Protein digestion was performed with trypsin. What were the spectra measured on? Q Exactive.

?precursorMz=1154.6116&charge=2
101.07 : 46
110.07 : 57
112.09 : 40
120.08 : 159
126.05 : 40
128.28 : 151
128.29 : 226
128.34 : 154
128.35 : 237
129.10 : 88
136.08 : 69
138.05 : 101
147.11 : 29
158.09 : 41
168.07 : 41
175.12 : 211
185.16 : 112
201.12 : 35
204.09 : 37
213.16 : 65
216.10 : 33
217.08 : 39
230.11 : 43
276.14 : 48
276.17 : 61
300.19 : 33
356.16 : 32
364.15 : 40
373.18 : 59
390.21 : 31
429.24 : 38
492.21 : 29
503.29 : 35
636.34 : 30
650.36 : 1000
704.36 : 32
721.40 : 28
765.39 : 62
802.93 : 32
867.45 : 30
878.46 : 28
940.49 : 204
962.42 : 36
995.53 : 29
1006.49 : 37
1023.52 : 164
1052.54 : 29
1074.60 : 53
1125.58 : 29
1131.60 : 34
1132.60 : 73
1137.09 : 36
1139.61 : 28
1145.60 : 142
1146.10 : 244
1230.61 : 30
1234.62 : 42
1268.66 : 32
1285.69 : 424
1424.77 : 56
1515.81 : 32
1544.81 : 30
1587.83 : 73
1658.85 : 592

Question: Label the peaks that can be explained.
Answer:
175.12: y(1) +R
276.17: y(2) +T
390.21: y(3) +N
503.29: y(4) +L
650.36: y(5) +F
765.39: y(6) +D
878.46: y(7) +I
1074.60: y(9) +PV
1131.60: y(10) +G
1285.69: y(12) +PG
721.40: y(13)(2+) +R
802.93: y(14)(2+) +Y
940.49: y(16)(2+) +FQ
213.16: b(2) +VI
300.19: b(3) +S
429.24: b(4) +E
704.36: b(6) +FQ
1023.52: b(8) +YR
1234.62: b(11) +PGG
1658.85: b(15)
158.09: y(1)-17
373.18: y(3)-17
1268.66: y(12)-17
1424.77: y(13)-17
1587.83: y(14)-17
1006.49: b(8)-17
185.16: a(2)
995.53: a(8)
1145.60: precursor-18(2+)
1146.10: precursor-17(2+)
201.12: internal IS
216.10: internal NT
217.08: internal SE
276.14: internal FQ
364.15: internal SEF
492.21: internal SEFQ
101.07: Q immonium
112.09: R-17 immonium
120.08: F immonium
136.08: Y immonium

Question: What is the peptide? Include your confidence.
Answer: VISEFQYRPGGPVIDFLNTR
Assignment confidence: confident, 99%
Other contenders: none found

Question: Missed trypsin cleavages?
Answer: Missed sites: 0.

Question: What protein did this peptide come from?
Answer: Mucin 4, cell surface associated (A0A4X1TNC5), residues 997 to 1016; the same sequence is also encoded elsewhere (other genes: 9).

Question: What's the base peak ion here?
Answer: m/z: 650.36 | Ion: y(5) | Description: the last 5 residues (FLNTR), charge 1+

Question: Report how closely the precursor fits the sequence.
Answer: The expected m/z is 1154.6079, making the error +3.2 ppm.